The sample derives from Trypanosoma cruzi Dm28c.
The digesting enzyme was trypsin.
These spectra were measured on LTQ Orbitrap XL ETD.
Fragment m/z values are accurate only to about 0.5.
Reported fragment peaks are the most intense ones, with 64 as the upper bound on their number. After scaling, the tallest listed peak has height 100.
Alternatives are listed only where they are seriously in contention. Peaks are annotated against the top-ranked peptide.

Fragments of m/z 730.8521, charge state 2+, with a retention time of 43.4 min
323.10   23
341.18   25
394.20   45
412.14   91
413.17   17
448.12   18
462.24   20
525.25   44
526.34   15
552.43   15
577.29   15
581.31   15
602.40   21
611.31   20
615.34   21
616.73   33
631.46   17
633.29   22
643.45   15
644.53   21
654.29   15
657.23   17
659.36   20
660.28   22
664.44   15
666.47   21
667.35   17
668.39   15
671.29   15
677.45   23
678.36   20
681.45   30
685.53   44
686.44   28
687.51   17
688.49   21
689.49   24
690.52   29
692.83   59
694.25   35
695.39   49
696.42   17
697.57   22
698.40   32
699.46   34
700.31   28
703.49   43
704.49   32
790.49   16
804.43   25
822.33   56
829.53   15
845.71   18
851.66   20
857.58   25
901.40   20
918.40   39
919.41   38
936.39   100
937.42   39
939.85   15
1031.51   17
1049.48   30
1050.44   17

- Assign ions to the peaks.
  y9 (936.39), b4 (412.14), y8 (822.33), b4-H2O (394.20), b5 (525.25), y9 13C (937.42), y10 (1049.48), b3 (341.18), b3-H2O (323.10), y6-H2O (660.28), a6 or y12 2+ (611.31), y4 (462.24), y10 13C (1050.44), b4 13C (413.17), y10-H2O (1031.51), b5 13C (526.34), y5 (577.29)

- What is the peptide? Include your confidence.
  [Gln->pyro-Glu]-QQTALNSGTDSSLR
Certainty: almost certain
Alternatives: n/a

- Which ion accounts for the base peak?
  The signal at m/z 936.39 corresponds to y9, namely the last 9 residues (NSGTDSSLR), charge 1+.